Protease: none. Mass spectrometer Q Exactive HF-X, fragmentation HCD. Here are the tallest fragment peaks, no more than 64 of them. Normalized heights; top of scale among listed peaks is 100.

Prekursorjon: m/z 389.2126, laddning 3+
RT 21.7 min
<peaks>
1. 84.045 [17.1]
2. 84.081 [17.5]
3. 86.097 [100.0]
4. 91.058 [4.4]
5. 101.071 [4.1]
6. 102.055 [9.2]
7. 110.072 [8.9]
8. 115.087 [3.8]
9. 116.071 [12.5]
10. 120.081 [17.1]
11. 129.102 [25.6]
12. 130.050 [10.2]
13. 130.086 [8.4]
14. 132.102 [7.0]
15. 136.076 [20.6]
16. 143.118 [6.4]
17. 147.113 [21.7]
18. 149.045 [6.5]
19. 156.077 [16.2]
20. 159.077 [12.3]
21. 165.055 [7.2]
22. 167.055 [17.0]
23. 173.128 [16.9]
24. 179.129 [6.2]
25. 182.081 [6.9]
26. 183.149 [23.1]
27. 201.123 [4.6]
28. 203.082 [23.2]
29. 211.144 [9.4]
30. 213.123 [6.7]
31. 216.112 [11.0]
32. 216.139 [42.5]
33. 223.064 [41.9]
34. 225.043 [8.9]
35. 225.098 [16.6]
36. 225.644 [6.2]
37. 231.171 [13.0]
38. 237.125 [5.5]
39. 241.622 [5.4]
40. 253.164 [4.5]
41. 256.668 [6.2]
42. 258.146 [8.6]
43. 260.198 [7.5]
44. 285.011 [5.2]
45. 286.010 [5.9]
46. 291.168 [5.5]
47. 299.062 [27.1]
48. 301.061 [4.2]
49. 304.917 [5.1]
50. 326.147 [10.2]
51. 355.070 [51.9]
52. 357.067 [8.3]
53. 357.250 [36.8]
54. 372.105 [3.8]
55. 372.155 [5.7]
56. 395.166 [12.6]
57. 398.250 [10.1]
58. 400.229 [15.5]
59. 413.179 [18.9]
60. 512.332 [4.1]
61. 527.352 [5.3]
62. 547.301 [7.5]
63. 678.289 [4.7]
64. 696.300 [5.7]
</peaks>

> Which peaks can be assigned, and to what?
84.045 [imm. E-H2O], 84.081 [imm. K-NH3], 86.097 [imm. L/I], 102.055 [imm. E], 110.072 [imm. H], 129.102 [y1-H2O], 130.086 [y1-NH3], 147.113 [y1], 179.129 [y3^2], 225.098 [b2], 260.198 [y2], 326.147 [b3], 357.250 [y3], 395.166 [b4-H2O], 413.179 [b4], 527.352 [y5], 678.289 [b7-H2O], 696.300 [b7]

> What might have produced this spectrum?
SHTSPEGIPIK
Posterior probability: 99%

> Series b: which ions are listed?
b2, b3, b4 and b7.